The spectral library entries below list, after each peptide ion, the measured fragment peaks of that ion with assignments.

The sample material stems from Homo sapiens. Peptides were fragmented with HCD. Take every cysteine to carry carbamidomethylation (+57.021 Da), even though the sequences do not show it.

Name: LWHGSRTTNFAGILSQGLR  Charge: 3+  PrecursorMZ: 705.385
- 1276.702;1.000 = y12
- 1175.652;0.290 = y11
- 843.505;0.282 = y8
- 914.542;0.266 = y9
- 675.377;0.261
- 363.233;0.257
- 696.400;0.254
- 788.460;0.224
- 673.400;0.156 = y6
- 489.298;0.134
- 496.270;0.116
- 637.362;0.107
- 1061.611;0.104 = y10
- 695.391;0.103
- 567.309;0.100
- 235.159;0.096
- 560.315;0.091 = y5
- 207.164;0.091
- 766.401;0.090
- 345.222;0.088 = y3
- 349.202;0.088
- 867.453;0.078
- 901.545;0.072
- 1025.515;0.062
- 1259.694;0.057
- 624.328;0.056
- 566.325;0.054
- 1287.674;0.051
- 1112.557;0.048
- 786.480;0.048 = y7
- 1316.700;0.048
- 468.275;0.047
- 1213.605;0.047
- 159.092;0.046 = immonium W
- 394.734;0.041
- 338.192;0.040
- 968.505;0.040
- 175.120;0.039 = y1
- 1094.547;0.037
- 381.244;0.036
- 331.190;0.035
- 1178.641;0.035
- 179.169;0.035
- 228.098;0.030
- 452.281;0.029
- 659.401;0.029
- 205.152;0.029
- 1007.514;0.027
- 501.801;0.027
- 737.415;0.026
- 1233.674;0.026
- 647.380;0.026
- 1195.594;0.025
- 1258.694;0.025 = y12-H2O
- 657.366;0.024
- 549.298;0.024
- 473.285;0.024 = y4
- 233.146;0.023
- 203.139;0.022
- 494.258;0.022
- 314.149;0.022
- 622.313;0.021
- 231.135;0.021
- 1286.697;0.021
Match confidence: 90%

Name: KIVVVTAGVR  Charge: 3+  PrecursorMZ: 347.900
- 331.209;1.000 = y3
- 402.247;0.861 = y4
- 503.295;0.699 = y5
- 175.119;0.649 = y1
- 440.324;0.585 = b4
- 183.150;0.507
- 129.103;0.342 = int. GV-CO
- 158.093;0.237 = y1-NH3
- 145.098;0.226 = int. TA-CO
- 412.328;0.202 = a4
- 341.256;0.197 = b3
- 323.245;0.177 = b3-H2O
- 313.261;0.159 = a3
- 197.165;0.146
- 539.392;0.140 = b5
- 296.172;0.128
- 213.160;0.123 = int. IV
- 173.092;0.116 = int. TA
- 185.165;0.115 = int. IV-CO
- 199.144;0.114 = int. VV
- 214.192;0.112 = a2
- 683.424;0.111 = y7-H2O
- 459.268;0.104
- 171.149;0.104 = int. VV-CO
- 422.312;0.101 = b4-H2O
- 584.345;0.092
- 324.227;0.091 = b3-NH3
- 423.298;0.091 = b4-NH3
- 225.160;0.090 = b2-NH3
- 274.187;0.090 = y2
- 314.183;0.089 = y3-NH3
- 257.162;0.082 = y2-NH3
- 385.220;0.076 = y4-NH3
- 183.113;0.070
- 224.176;0.067 = b2-H2O
- 485.285;0.062 = y5-H2O
- 511.396;0.061 = a5
- 142.098;0.060
- 237.136;0.059
- 230.114;0.056 = int. TAG
- 157.097;0.054 = int. GV
- 115.087;0.053
- 116.071;0.032
- 215.114;0.032
- 167.118;0.031
- 312.228;0.031 = int. IVV
- 157.109;0.031 = y1-H2O
- 486.272;0.029 = y5-NH3
- 301.189;0.029
- 147.113;0.028
- 175.104;0.028
- 112.088;0.027 = immonium R-NH3
- 329.184;0.026 = int. VTAG
- 513.279;0.024
- 242.186;0.024 = b2
- 228.135;0.024 = int. AGV
- 468.251;0.024
- 175.135;0.024
- 282.182;0.023
- 395.303;0.023
- 368.194;0.022
- 237.196;0.022
- 622.425;0.021 = b6-H2O
- 199.181;0.020
Match confidence: 99%

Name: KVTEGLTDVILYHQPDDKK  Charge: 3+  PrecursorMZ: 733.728
- 129.103;1.000 = y1-H2O
- 602.314;0.317 = y5
- 275.209;0.269 = y2
- 313.026;0.179
- 130.087;0.164 = y1-NH3
- 147.113;0.153 = y1
- 136.076;0.148 = immonium Y
- 451.444;0.127
- 110.072;0.124 = immonium H
- 120.082;0.119
- 266.126;0.111
- 1030.479;0.073
- 713.348;0.071 = y6-NH3
- 183.150;0.067
- 429.189;0.067 = int. YHQ
- 844.446;0.061 = b8
- 228.171;0.059 = b2
- 506.242;0.058
- 1143.584;0.053 = y9
- 328.114;0.049 = int. PDD
- 226.119;0.048
- 1056.588;0.048 = b10
- 1769.202;0.048
- 867.436;0.047 = y7
- 1334.777;0.047
- 301.130;0.047
- 288.120;0.045 = int. TEG
- 401.201;0.044 = int. TEGL
- 1031.495;0.044
- 943.511;0.043 = b9
- 628.373;0.043 = b6
- 129.112;0.043
- 1930.862;0.042
- 593.234;0.042
- 474.222;0.039
- 231.097;0.038
- 112.860;0.038
- 390.236;0.038 = y3
- 457.212;0.038
- 169.098;0.035
- 343.163;0.034
- 257.197;0.033 = y2-H2O
- 213.086;0.030
- 249.099;0.030
- 336.156;0.030
- 341.329;0.029
- 414.210;0.029 = b8-NH3++
- 325.152;0.029
- 322.532;0.028
- 284.009;0.027
- 201.124;0.026
- 304.565;0.026
- 215.103;0.025
- 210.161;0.024 = b2-H2O
- 244.130;0.024 = y4-H2O++
- 143.119;0.024
- 203.101;0.024
- 183.296;0.024
- 157.133;0.023
- 156.743;0.020
- 120.074;0.019
- 114.694;0.018
- 117.007;0.017
Match confidence: 99%

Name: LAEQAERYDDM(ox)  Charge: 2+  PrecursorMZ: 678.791
- 185.129;1.000 = b2
- 157.134;0.923 = a2
- 915.351;0.674 = y7
- 166.053;0.608 = y1
- 844.316;0.503 = y6
- 1043.413;0.417 = y8
- 281.082;0.369 = y2
- 129.103;0.343
- 314.171;0.333 = b3
- 240.098;0.322 = int. EQ-H2O
- 856.834;0.312
- 102.055;0.302 = immonium E
- 120.081;0.281
- 1191.512;0.271 = b10
- 1172.444;0.264 = y9
- 258.109;0.256 = int. EQ
- 851.344;0.229
- 101.071;0.228 = immonium Q
- 1076.484;0.227 = b9
- 201.087;0.226 = int. AE
- 989.387;0.226
- 845.876;0.218
- 147.113;0.212
- 329.145;0.208 = int. AEQ
- 311.136;0.194 = int. AEQ-H2O
- 623.788;0.129
- 798.405;0.124 = b7
- 715.271;0.123 = y5
- 1026.391;0.117 = y8-NH3
- 173.092;0.108 = int. AE-CO
- 219.113;0.108
- 217.081;0.107 = y2-CH4SO
- 229.093;0.099
- 748.336;0.099
- 513.701;0.097 = y8-NH3++
- 1192.497;0.096
- 1244.500;0.095
- 569.212;0.094
- 775.369;0.092
- 780.322;0.091
- 136.076;0.091 = immonium Y
- 143.118;0.090
- 750.317;0.089
- 930.875;0.089
- 1007.392;0.086
- 245.076;0.083
- 588.268;0.083
- 147.076;0.082
- 799.819;0.082
- 596.275;0.081 = b10++
- 634.281;0.081
- 776.360;0.080
- 602.247;0.080
- 1108.473;0.079
- 1175.521;0.079
- 129.065;0.078
- 230.077;0.076
- 396.106;0.074 = y3
- 546.222;0.072
- 670.283;0.071 = p-NH3++
- 276.155;0.070
- 130.050;0.070
- 802.367;0.068
- 462.256;0.066
Match confidence: 99%

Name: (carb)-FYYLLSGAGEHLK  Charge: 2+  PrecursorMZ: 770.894
- 136.076;1.000 = immonium Y
- 354.145;0.867 = b2
- 191.081;0.481 = b1
- 798.409;0.384 = y8
- 517.210;0.345 = b3
- 911.496;0.314 = y9
- 163.086;0.269 = a1
- 1024.580;0.205 = y10
- 711.379;0.191 = y7
- 652.304;0.173
- 397.255;0.165 = y3
- 120.081;0.148 = immonium F
- 327.133;0.114 = int. YY
- 624.310;0.114
- 583.313;0.102 = y5
- 299.139;0.097 = int. YY-CO
- 311.137;0.095
- 283.143;0.093
- 539.221;0.056
- 766.394;0.056
- 1188.628;0.054
- 326.149;0.053 = a2
- 260.198;0.050 = y2
- 110.072;0.048 = immonium H
- 474.200;0.047
- 251.149;0.042 = int. HL
- 1187.607;0.042
- 521.210;0.042
- 249.161;0.037 = int. YL-CO
- 511.227;0.037
- 765.382;0.036
- 412.878;0.035
- 1316.385;0.034
- 489.211;0.034 = a3
- 277.154;0.030 = int. YL
- 223.155;0.029 = int. HL-CO
- 437.212;0.029 = int. GEHL
- 654.354;0.028 = y6
- 264.474;0.027
- 129.103;0.026 = y1-H2O
- 239.095;0.026
- 324.135;0.026
- 155.220;0.024
- 199.182;0.023
- 206.485;0.022
- 244.982;0.022
Match confidence: 99%

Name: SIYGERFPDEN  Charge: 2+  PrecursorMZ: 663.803
- 173.129;1.000 = a2
- 1126.482;0.449 = y9
- 136.076;0.364 = immonium Y
- 201.124;0.284 = b2
- 963.418;0.251 = y8
- 133.061;0.190 = y1
- 143.118;0.157
- 865.385;0.130
- 1109.455;0.121 = y9-NH3
- 994.428;0.118
- 171.113;0.104
- 474.183;0.100 = y4
- 706.353;0.075 = b6
- 946.392;0.074 = y8-NH3
- 244.093;0.072 = y2-H2O
- 563.745;0.064 = y9++
- 853.423;0.063 = b7
- 1065.497;0.062 = b9
- 777.351;0.060 = y6
- 1194.541;0.056 = b10
- 825.431;0.053 = a7
- 1055.409;0.047
- 147.113;0.046
- 1056.426;0.046
- 906.396;0.045 = y7
- 200.140;0.039
- 129.103;0.039
- 342.130;0.038 = int. PDE
- 120.081;0.038 = immonium F
- 102.056;0.038 = immonium E
- 840.329;0.037
- 227.067;0.037
- 506.236;0.036 = int. YGER
- 621.251;0.034 = y5
- 954.359;0.033
- 702.321;0.031
- 653.326;0.031
- 213.087;0.031 = int. PD
- 555.233;0.031 = y9-NH3++
- 1108.480;0.028 = y9-H2O
- 497.718;0.028
- 262.105;0.027 = y2
- 270.182;0.027
- 231.097;0.027
- 128.107;0.027
- 991.421;0.026
- 457.157;0.025 = y4-NH3
- 221.092;0.025 = int. YG
- 1155.488;0.024
- 839.324;0.023
- 890.376;0.023
- 776.329;0.022
- 433.197;0.022
- 245.077;0.022 = y2-NH3
- 831.365;0.022
- 854.416;0.021
- 541.241;0.021
- 760.327;0.020 = y6-NH3
- 889.370;0.020 = y7-NH3
- 169.098;0.019
- 1091.466;0.019
- 538.219;0.019
- 319.166;0.019
- 1154.495;0.018
Match confidence: 99%